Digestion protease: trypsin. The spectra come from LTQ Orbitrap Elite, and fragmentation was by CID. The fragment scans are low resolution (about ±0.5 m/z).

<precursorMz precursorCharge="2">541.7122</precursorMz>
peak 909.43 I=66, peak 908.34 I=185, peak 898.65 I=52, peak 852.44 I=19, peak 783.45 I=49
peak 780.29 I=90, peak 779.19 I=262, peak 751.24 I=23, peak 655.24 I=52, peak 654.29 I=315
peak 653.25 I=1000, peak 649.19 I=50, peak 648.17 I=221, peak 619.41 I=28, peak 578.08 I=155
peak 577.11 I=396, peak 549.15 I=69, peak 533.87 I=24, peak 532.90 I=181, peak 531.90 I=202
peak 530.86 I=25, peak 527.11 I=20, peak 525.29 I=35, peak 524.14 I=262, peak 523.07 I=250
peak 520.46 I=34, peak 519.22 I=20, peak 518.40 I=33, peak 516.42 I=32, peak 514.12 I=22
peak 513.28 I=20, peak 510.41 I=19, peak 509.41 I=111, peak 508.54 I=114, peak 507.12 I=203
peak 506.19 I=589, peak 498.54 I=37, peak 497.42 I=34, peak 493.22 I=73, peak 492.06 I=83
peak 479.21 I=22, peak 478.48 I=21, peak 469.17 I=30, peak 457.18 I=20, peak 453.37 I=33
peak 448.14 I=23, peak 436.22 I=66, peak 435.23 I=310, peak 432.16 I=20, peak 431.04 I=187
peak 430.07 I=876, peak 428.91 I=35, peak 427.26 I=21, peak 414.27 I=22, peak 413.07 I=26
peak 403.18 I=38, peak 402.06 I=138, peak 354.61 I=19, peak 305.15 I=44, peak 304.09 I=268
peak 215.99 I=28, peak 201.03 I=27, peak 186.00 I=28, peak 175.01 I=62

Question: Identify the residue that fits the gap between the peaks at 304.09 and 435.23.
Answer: With a residue mass of 131.04, methionine (M) matches the gap of 131.14.

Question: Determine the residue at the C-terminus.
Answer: Arginine (R).

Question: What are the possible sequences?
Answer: Y[+79.9663]WFAMER - secure

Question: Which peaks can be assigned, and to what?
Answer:
mz,ion
175.01,y1
215.99,a1
304.09,y2
402.06,a2
430.07,b2
431.04,b2 M+1
435.23,y3
436.22,y3 M+1
506.19,y4
507.12,y4 M+1
549.15,a3
577.11,b3
578.08,b3 M+1
648.17,b4
649.19,b4 M+1
653.25,y5
654.29,y5 M+1
751.24,a5
779.19,b5
780.29,b5 M+1
908.34,b6
909.43,b6 M+1

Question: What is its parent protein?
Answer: V-type proton ATPase subunit S1 (Atp6ap1, Q9R1Q9), residues 332 to 338.